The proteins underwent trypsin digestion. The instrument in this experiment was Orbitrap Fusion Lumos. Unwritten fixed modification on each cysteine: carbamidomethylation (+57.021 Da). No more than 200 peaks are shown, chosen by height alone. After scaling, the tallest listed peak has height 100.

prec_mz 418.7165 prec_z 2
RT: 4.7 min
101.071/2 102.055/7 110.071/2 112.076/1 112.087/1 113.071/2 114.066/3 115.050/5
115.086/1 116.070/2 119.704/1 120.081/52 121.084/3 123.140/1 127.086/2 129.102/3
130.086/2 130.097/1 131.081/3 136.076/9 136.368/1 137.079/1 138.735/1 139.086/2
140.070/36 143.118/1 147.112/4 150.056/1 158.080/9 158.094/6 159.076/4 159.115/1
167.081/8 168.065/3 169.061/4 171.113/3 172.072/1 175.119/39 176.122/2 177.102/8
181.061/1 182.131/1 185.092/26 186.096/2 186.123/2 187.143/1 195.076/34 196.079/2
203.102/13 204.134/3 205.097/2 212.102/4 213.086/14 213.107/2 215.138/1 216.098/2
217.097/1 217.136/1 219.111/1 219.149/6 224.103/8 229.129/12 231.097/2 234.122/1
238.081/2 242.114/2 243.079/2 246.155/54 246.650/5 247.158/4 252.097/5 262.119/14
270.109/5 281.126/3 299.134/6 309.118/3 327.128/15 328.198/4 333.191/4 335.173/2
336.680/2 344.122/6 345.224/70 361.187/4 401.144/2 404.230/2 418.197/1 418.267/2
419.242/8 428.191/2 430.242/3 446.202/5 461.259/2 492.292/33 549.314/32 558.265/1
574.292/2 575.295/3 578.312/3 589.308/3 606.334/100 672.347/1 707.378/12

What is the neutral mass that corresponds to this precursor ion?
The m/z less the proton mass (1.00728), all multiplied by 2, is 835.418 Da.

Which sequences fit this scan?
ETGGFVAR
Chance of being right: 0.99

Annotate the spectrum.
606.334  y6
345.224  y3
246.155  y2
120.081  imm(F)
175.119  y1
492.292  y4
549.314  y5
327.128  b4-H2O
262.119  internal GGF
213.086  b2-H2O
203.102  a2
229.129  y2-NH3
707.378  y7
177.102  internal GF-CO
102.055  a1
158.094  y1-NH3
270.109  b3-H2O
115.050  internal GG
246.650  y4++
247.158  y2 13C
159.076  internal TG
328.198  y3-NH3
361.187  internal GGFV
589.308  y6-NH3
131.081  internal TG-CO
121.084  imm(F) 13C
171.113  internal VA
231.097  b2
205.097  internal GF
216.098  internal TGG
176.122  y1 13C
112.087  imm(R-NH3)
143.118  internal VA-CO

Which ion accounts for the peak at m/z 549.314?
m/z 549.314 = y5; the last 5 residues (GFVAR), charge 1+.

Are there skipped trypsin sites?
No, none.